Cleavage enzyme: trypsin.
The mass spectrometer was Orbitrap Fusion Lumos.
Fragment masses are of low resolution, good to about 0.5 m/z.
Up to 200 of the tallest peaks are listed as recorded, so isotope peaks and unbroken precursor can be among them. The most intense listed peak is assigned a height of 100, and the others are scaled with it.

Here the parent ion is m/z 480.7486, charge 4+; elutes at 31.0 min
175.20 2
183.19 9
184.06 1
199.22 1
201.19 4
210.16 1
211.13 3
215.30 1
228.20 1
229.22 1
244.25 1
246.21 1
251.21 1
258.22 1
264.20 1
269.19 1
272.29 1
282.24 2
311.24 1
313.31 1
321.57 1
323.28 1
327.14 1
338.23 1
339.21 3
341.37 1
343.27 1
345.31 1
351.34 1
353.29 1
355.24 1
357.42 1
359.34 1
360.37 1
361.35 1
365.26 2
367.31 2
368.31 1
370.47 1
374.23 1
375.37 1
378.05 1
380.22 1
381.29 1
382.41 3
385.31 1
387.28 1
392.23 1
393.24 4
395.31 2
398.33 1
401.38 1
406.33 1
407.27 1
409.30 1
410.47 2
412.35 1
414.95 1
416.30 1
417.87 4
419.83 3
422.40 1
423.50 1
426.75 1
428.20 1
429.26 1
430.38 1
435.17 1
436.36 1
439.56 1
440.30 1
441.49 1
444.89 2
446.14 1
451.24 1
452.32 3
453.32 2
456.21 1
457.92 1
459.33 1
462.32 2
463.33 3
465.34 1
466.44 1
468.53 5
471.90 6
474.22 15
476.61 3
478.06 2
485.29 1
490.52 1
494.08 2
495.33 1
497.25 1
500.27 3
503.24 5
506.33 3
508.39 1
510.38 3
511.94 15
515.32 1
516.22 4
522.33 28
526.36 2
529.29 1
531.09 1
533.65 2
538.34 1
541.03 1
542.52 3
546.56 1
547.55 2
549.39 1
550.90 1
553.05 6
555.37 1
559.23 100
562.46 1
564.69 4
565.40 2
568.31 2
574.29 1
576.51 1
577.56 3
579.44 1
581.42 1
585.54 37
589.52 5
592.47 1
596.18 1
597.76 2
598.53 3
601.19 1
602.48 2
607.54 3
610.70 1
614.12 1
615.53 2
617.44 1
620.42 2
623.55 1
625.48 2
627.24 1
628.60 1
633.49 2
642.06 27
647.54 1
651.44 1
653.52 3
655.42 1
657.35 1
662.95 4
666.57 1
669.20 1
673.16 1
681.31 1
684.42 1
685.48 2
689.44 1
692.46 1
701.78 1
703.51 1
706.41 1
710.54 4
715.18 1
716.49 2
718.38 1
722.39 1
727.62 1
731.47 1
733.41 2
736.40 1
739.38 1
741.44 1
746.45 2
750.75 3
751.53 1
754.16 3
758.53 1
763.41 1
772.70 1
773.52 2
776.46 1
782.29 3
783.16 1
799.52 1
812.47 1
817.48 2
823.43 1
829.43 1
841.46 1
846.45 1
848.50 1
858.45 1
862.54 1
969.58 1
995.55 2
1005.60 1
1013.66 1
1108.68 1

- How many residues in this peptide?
  Peptide length = 17 residues.

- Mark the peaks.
  559.23 (y4), 585.54 (y10++), 522.33 (y14+++), 642.06 (y11++), 474.22 (y12+++), 511.94 (y9++), 710.54 (y12++), 201.19 (a2), 339.21 (b3-H2O), 754.16 (y13++), 211.13 (b2-H2O), 746.45 (y6-NH3), 175.20 (y1)

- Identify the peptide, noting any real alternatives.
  {"EVQGSHLFSTAGFIRDR": "99%"}

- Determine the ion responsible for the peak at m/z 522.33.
  Identity of m/z 522.33: y14+++ - the last 14 residues (GSHLFSTAGFIRDR), charge 3+.

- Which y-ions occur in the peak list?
  y1, y4, y9, y10, y11, y12, y13 and y14.

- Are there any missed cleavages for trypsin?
  Cleavage was missed after R15, for a total of 1.